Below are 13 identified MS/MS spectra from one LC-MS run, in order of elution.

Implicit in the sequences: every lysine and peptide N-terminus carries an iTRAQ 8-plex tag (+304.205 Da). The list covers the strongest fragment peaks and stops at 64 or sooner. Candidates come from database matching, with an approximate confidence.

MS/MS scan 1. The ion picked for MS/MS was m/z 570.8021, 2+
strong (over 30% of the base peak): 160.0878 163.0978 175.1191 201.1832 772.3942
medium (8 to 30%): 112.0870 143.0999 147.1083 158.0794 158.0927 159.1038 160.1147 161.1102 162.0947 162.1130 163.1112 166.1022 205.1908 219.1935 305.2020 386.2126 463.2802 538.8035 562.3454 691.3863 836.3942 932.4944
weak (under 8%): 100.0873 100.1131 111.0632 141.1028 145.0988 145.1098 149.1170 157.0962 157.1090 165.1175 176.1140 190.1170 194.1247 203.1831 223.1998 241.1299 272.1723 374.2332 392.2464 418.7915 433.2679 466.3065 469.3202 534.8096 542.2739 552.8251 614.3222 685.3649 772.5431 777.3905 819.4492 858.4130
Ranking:
1) SAVEQM[+15.9949]R (90%)
From protein: Cytoplasmic dynein 1 heavy chain 1 (A0A3Q1GM75)
Measured neutral mass: 1139.590 Da
Peaks accounted for:
| m/z | ion |
|---|---|
| 175.12 | y1 |
| 392.25 | b1 |
| 463.28 | b2 |
| 562.35 | b3 |
| 691.39 | b4 |
| 819.45 | b5 |
| 157.11 | y1-H2O |
| 158.09 | y1-NH3 |
| 386.21 | y3-CH4SO |
| 614.32 | y5-CH4SO |
| 685.36 | y6-CH4SO |
| 538.80 | precursor-CH4SO++ |
| 112.09 | Imm-R-NH3 |

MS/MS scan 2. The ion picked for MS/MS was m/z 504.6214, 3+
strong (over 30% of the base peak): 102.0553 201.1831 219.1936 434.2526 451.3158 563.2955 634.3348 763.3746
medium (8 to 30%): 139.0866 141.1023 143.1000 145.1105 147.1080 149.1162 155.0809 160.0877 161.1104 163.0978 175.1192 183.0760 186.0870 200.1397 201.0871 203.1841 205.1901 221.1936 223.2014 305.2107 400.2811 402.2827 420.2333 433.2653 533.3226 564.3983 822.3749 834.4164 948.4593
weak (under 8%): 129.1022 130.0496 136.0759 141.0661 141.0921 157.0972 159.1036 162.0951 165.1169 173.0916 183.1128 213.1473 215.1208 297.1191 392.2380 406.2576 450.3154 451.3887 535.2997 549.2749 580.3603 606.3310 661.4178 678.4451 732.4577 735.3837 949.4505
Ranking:
1) EEAEANLK (99%)
From protein: Internexin neuronal intermediate filament protein, alpha b (A0A3Q1F529)
Measured neutral mass: 1510.842 Da
Peaks accounted for:
| m/z | ion |
|---|---|
| 451.32 | y1 |
| 564.40 | y2 |
| 678.45 | y3 |
| 434.25 | b1 |
| 563.30 | b2 |
| 634.33 | b3 |
| 763.37 | b4 |
| 834.42 | b5 |
| 948.46 | b6 |
| 661.42 | y3-NH3 |
| 732.46 | y4-NH3 |
| 406.26 | a1 |
| 535.30 | a2 |
| 606.33 | a3 |
| 735.38 | a4 |
| 102.06 | Imm-E |
| 305.21 | cleaved tag |

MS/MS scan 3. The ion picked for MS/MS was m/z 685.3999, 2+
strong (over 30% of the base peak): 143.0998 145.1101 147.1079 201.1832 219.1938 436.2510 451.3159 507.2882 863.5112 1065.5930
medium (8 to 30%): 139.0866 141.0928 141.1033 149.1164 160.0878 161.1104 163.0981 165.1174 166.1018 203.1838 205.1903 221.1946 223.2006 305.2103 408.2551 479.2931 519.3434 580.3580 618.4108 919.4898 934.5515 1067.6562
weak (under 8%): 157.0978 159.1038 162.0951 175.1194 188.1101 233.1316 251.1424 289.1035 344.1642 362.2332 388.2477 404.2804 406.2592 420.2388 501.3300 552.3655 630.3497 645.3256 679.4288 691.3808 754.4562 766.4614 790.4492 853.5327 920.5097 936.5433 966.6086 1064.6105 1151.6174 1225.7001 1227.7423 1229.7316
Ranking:
1) MAPSVEK (99%)
From protein: Cytoplasmic dynein 1 heavy chain 1 (A0A3Q1GM75)
Measured neutral mass: 1368.785 Da
Peaks accounted for:
| m/z | ion |
|---|---|
| 451.32 | y1 |
| 580.36 | y2 |
| 679.43 | y3 |
| 766.46 | y4 |
| 863.51 | y5 |
| 934.55 | y6 |
| 436.25 | b1 |
| 507.29 | b2 |
| 691.38 | b4 |
| 790.45 | b5 |
| 919.49 | b6 |
| 408.26 | a1 |
| 479.29 | a2 |
| 305.21 | cleaved tag |

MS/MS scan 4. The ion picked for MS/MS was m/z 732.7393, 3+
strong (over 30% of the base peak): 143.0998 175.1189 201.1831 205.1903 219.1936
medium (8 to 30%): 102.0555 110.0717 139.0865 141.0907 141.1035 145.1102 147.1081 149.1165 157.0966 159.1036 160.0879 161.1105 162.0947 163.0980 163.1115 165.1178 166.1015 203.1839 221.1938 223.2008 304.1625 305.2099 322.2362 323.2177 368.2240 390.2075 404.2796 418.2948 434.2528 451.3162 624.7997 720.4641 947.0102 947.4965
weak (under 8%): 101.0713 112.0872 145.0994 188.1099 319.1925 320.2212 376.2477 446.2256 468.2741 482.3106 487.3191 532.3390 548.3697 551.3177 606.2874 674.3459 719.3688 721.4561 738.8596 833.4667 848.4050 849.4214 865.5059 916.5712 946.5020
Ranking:
1) LNATEEGQALKEER (90%)
Measured neutral mass: 2195.196 Da
Peaks accounted for:
| m/z | ion |
|---|---|
| 175.12 | y1 |
| 304.16 | y2 |
| 865.51 | y4 |
| 418.29 | b1 |
| 532.34 | b2 |
| 833.47 | b5 |
| 101.07 | Imm-Q |
| 102.06 | Imm-E |
| 112.09 | Imm-R-NH3 |
| 305.21 | cleaved tag |

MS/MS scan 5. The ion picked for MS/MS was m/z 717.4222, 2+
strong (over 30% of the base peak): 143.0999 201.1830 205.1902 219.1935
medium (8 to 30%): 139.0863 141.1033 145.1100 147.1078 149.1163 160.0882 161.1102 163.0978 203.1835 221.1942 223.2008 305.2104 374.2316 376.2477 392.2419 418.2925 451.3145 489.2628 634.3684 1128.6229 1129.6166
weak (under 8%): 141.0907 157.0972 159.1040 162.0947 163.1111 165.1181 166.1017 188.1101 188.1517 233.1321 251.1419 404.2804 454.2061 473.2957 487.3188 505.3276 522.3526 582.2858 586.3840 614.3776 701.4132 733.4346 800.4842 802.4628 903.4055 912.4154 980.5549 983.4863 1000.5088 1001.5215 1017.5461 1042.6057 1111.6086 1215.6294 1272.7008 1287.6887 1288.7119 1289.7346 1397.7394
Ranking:
1) SLEVSYK (90%)
Measured neutral mass: 1432.830 Da
Peaks accounted for:
| m/z | ion |
|---|---|
| 451.31 | y1 |
| 614.38 | y2 |
| 701.41 | y3 |
| 800.48 | y4 |
| 1042.61 | y6 |
| 392.24 | b1 |
| 505.33 | b2 |
| 634.37 | b3 |
| 733.43 | b4 |
| 487.32 | b2-H2O |
| 802.46 | b5-H2O |
| 305.21 | cleaved tag |

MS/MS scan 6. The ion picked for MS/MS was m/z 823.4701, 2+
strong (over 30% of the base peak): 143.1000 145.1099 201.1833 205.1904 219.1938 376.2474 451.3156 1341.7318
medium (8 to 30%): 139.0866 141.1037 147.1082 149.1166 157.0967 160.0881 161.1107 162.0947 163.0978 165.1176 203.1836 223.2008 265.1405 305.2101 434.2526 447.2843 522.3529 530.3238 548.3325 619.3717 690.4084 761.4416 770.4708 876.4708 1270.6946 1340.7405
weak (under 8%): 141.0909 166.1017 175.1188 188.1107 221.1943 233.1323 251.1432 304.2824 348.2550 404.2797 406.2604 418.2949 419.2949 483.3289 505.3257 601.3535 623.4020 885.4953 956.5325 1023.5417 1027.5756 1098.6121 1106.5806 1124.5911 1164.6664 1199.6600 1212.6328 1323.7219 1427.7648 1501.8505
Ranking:
1) AATAAADFTAK (99%)
From protein: Serine-threonine kinase receptor-associated protein (A0A3Q1FXH3)
Measured neutral mass: 1644.926 Da
Peaks accounted for:
| m/z | ion |
|---|---|
| 451.32 | y1 |
| 522.35 | y2 |
| 623.40 | y3 |
| 770.47 | y4 |
| 885.50 | y5 |
| 956.53 | y6 |
| 1027.58 | y7 |
| 1098.61 | y8 |
| 1199.66 | y9 |
| 1270.69 | y10 |
| 376.25 | b1 |
| 447.28 | b2 |
| 548.33 | b3 |
| 619.37 | b4 |
| 690.41 | b5 |
| 761.44 | b6 |
| 876.47 | b7 |
| 1023.54 | b8 |
| 1124.59 | b9 |
| 505.33 | y2-NH3 |
| 434.25 | y5-H2O++ |
| 530.32 | b3-H2O |
| 601.35 | b4-H2O |
| 1106.58 | b9-H2O |
| 348.26 | a1 |
| 419.29 | a2 |
| 305.21 | cleaved tag |

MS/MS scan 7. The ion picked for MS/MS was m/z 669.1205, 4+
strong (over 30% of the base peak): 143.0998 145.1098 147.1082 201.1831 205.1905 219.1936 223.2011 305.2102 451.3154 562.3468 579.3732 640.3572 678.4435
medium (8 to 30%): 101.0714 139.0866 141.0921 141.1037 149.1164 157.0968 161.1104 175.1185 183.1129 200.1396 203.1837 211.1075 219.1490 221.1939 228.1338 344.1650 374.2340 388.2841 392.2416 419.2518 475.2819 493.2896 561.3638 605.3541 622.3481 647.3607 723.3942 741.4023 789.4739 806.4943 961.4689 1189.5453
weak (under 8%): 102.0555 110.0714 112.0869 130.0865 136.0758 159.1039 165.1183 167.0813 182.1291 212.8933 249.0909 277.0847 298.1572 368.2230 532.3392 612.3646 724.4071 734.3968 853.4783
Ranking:
1) STFTM[+15.9949]EGDKFVQVQK (99%)
From protein: Cellular retinoic acid-binding protein 1 (A0A3Q1FVP0)
Measured neutral mass: 2672.453 Da
Peaks accounted for:
| m/z | ion |
|---|---|
| 451.32 | y1 |
| 579.37 | y2 |
| 678.44 | y3 |
| 806.49 | y4 |
| 392.24 | b1 |
| 493.29 | b2 |
| 640.36 | b3 |
| 741.40 | b4 |
| 561.36 | y2-H2O |
| 562.35 | y2-NH3 |
| 789.47 | y4-NH3 |
| 475.28 | b2-H2O |
| 622.35 | b3-H2O |
| 723.39 | b4-H2O |
| 612.36 | a3 |
| 605.35 | int(GDK) |
| 734.40 | int(EGDK) |
| 101.07 | Imm-Q |
| 102.06 | Imm-E |
| 305.21 | cleaved tag |

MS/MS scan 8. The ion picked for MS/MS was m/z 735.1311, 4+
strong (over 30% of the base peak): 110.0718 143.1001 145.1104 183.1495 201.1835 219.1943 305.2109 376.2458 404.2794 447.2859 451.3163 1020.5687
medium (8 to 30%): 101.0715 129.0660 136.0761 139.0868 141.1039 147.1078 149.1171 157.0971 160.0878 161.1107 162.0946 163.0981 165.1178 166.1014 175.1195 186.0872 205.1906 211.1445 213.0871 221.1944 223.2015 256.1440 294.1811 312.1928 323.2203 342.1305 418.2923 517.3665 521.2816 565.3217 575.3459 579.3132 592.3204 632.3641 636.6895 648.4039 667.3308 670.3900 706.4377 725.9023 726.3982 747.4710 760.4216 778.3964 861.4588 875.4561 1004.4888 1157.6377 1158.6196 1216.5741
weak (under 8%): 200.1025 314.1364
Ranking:
1) AAQGQPDTKDTPDEPWAFQAR (99%)
Measured neutral mass: 2936.495 Da
Peaks accounted for:
| m/z | ion |
|---|---|
| 175.12 | y1 |
| 521.28 | y4 |
| 592.32 | y5 |
| 778.40 | y6 |
| 875.46 | y7 |
| 1004.49 | y8 |
| 1216.57 | y10 |
| 376.25 | b1 |
| 447.29 | b2 |
| 575.35 | b3 |
| 632.36 | b4 |
| 760.42 | b5 |
| 861.46 | b11++ |
| 314.14 | int(PDT) |
| 342.13 | int(PDE) |
| 101.07 | Imm-Q |
| 305.21 | cleaved tag |

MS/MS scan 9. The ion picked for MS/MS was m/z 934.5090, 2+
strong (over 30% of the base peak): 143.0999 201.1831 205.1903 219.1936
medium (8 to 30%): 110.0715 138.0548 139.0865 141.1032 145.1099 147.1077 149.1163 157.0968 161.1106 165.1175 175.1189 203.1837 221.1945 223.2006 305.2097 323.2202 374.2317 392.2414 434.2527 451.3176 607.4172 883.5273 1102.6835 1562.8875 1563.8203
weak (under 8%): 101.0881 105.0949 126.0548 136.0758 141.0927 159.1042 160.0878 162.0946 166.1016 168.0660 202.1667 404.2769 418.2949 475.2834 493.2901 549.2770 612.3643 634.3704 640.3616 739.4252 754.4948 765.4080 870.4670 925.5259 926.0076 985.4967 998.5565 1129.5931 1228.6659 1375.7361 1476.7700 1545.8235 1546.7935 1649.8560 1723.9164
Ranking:
1) STFVMDEFKR (99%)
From protein: Eukaryotic translation elongation factor 1 gamma (A0A3Q1EUH8)
Measured neutral mass: 1867.003 Da
Peaks accounted for:
| m/z | ion |
|---|---|
| 175.12 | y1 |
| 607.42 | y2 |
| 754.49 | y3 |
| 883.53 | y4 |
| 998.56 | y5 |
| 1129.59 | y6 |
| 1228.67 | y7 |
| 1375.74 | y8 |
| 1476.77 | y9 |
| 392.24 | b1 |
| 493.29 | b2 |
| 640.36 | b3 |
| 739.43 | b4 |
| 870.47 | b5 |
| 985.50 | b6 |
| 475.28 | b2-H2O |
| 612.36 | a3 |
| 926.01 | precursor-NH3++ |
| 305.21 | cleaved tag |

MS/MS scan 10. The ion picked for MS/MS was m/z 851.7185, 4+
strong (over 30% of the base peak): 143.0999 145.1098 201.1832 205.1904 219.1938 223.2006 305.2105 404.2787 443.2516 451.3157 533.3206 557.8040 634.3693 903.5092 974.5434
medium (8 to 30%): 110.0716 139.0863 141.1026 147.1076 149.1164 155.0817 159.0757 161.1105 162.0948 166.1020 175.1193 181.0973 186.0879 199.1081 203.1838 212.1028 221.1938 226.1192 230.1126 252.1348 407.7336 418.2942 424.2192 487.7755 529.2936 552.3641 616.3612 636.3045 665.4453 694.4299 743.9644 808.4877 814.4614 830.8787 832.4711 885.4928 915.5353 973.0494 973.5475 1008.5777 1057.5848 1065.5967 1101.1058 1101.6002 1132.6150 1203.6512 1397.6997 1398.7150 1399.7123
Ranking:
1) VETPTAATGAANADDVEVIADRGPILTK (99%)
Measured neutral mass: 3402.845 Da
Peaks accounted for:
| m/z | ion |
|---|---|
| 451.32 | y1 |
| 552.36 | y2 |
| 665.45 | y3 |
| 694.43 | y10++ |
| 743.96 | y11++ |
| 808.49 | y12++ |
| 915.54 | y14++ |
| 973.05 | y15++ |
| 1065.60 | y17++ |
| 1101.11 | y18++ |
| 404.28 | b1 |
| 533.32 | b2 |
| 634.37 | b3 |
| 832.47 | b5 |
| 903.51 | b6 |
| 974.54 | b7 |
| 1132.62 | b9 |
| 1203.65 | b10 |
| 616.36 | b3-H2O |
| 814.46 | b5-H2O |
| 885.49 | b6-H2O |
| 1057.58 | b8-H2O |
| 212.10 | int(ATG-H2O) |
| 230.11 | int(ATG) |
| 305.21 | cleaved tag |
| 973.55 | y15++ isotope |
| 1101.60 | y18++ isotope |

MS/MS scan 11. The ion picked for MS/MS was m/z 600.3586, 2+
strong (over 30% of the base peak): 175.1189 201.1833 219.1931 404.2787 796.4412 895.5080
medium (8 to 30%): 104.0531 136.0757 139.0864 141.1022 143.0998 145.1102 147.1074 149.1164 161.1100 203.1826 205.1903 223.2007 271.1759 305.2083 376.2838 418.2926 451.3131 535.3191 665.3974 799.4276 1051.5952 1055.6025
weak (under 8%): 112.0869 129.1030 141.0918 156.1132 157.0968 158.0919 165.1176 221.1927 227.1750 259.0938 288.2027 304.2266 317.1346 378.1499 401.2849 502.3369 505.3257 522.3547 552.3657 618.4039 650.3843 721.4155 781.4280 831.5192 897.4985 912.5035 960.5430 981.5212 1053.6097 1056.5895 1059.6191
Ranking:
1) VMYTLLR (99%)
Measured neutral mass: 1198.703 Da
Peaks accounted for:
| m/z | ion |
|---|---|
| 175.12 | y1 |
| 288.20 | y2 |
| 401.28 | y3 |
| 502.34 | y4 |
| 665.40 | y5 |
| 796.44 | y6 |
| 404.28 | b1 |
| 535.32 | b2 |
| 799.43 | b4 |
| 912.50 | b5 |
| 158.09 | y1-NH3 |
| 271.18 | y2-NH3 |
| 781.43 | b4-H2O |
| 376.28 | a1 |
| 104.05 | Imm-M |
| 112.09 | Imm-R-NH3 |
| 136.08 | Imm-Y |

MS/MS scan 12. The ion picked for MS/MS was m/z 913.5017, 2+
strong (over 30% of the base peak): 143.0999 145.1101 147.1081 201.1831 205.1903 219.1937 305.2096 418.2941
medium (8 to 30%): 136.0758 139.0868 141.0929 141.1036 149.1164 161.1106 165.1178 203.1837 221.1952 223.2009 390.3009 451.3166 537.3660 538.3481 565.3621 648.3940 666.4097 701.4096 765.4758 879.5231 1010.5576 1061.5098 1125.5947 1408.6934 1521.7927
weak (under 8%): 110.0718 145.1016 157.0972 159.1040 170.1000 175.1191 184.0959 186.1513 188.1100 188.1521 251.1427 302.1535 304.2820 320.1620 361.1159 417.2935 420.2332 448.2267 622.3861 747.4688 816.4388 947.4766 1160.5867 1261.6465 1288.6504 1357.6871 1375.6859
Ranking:
1) LFTVNMDYSK (99%)
From protein: Cytochrome c oxidase subunit NDUFA4 (A0A3Q1FLI6)
Measured neutral mass: 1824.989 Da
Peaks accounted for:
| m/z | ion |
|---|---|
| 451.32 | y1 |
| 538.35 | y2 |
| 701.41 | y3 |
| 816.44 | y4 |
| 947.48 | y5 |
| 1061.51 | y6 |
| 1160.59 | y7 |
| 1261.65 | y8 |
| 1408.69 | y9 |
| 418.29 | b1 |
| 565.36 | b2 |
| 666.41 | b3 |
| 765.48 | b4 |
| 879.52 | b5 |
| 1010.56 | b6 |
| 1125.59 | b7 |
| 1288.65 | b8 |
| 1375.69 | b9 |
| 648.39 | b3-H2O |
| 747.47 | b4-H2O |
| 1357.69 | b9-H2O |
| 390.30 | a1 |
| 537.37 | a2 |
| 361.12 | int(NMD) |
| 136.08 | Imm-Y |
| 305.21 | cleaved tag |

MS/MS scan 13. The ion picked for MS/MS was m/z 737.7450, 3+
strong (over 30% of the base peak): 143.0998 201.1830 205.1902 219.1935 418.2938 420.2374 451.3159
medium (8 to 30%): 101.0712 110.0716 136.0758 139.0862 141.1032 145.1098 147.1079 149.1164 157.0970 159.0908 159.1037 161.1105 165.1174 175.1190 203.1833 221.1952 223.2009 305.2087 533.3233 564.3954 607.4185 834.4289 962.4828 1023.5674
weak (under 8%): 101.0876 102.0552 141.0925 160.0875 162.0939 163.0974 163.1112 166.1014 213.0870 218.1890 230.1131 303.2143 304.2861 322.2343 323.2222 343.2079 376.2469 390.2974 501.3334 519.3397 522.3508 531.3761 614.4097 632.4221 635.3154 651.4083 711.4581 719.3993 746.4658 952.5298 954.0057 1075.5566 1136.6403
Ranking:
1) DLWDQLIAETDKR (99%)
Measured neutral mass: 2210.213 Da
Peaks accounted for:
| m/z | ion |
|---|---|
| 175.12 | y1 |
| 607.42 | y2 |
| 952.53 | y5 |
| 1023.57 | y6 |
| 1136.64 | y7 |
| 420.24 | b1 |
| 533.32 | b2 |
| 719.40 | b3 |
| 834.43 | b4 |
| 962.48 | b5 |
| 1075.56 | b6 |
| 101.07 | Imm-Q |
| 102.06 | Imm-E |
| 159.09 | Imm-W |
| 305.21 | cleaved tag |

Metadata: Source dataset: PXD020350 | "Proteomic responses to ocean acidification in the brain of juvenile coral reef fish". The sample was obtained from Acanthochromis polyacanthus. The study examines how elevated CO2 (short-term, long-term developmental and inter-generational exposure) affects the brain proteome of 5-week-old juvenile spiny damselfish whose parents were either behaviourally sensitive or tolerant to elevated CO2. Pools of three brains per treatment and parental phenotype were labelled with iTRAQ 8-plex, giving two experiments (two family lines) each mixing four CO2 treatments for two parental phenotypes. Experimental condition: material: whole brain; time: juvenile, 5 weeks old; extract: protein, tryptic peptides, SCX fractionated; mixed channels: control and elevated CO2 (short-term, long-term, inter-generational) for sensitive and tolerant parental phenotypes. The digestion used trypsin. Tandem mass spectra were obtained on Q Exactive HF.